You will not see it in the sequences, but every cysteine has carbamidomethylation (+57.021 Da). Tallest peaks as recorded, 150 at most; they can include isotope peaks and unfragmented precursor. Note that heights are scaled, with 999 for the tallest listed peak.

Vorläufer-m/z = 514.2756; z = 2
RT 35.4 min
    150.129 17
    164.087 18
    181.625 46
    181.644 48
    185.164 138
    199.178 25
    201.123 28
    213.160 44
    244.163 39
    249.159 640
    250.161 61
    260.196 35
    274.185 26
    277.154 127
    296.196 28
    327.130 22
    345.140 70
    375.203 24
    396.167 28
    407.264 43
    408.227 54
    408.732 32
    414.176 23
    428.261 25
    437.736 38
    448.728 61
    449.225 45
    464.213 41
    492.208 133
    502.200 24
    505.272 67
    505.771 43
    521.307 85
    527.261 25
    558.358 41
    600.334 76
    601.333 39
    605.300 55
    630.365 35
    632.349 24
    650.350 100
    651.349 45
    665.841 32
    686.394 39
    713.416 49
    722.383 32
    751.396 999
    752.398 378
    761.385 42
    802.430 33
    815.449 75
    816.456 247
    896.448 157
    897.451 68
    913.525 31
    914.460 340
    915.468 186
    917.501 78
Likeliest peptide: LYTENFLK (99%)
Modifications: none; Calculated monoisotopic mass: 1026.5386 Da; Bonds covered: 6 of 7; Species: Saccharomyces cerevisiae; Order not fixed by the main ion series: L7-K8
Fragment assignments:
249.16  a2
250.16  a2 iso1
260.20  y2
277.15  b2
327.13  int TEN-H2O
345.14  int TEN
375.20  int NFL
407.26  y3
448.73  y7-H2O^2
449.23  y7-H2O^2 iso1
492.21  int TENF
505.27  p-H2O^2
505.77  p-H2O^2 iso1
521.31  y4
650.35  y5
651.35  y5 iso1
751.40  y6
752.40  y6 iso1
896.45  y7-H2O
897.45  y7-H2O iso1
914.46  y7
915.47  y7 iso1

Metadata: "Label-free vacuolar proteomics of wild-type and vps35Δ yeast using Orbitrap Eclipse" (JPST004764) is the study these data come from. Derived from Saccharomyces cerevisiae. Experimental condition: strain: BY4741; material: isolated vacuoles; genotype: wild type; time: stationary phase. Proteins were proteolysed with trypsin. These are HCD spectra acquired on Orbitrap Eclipse.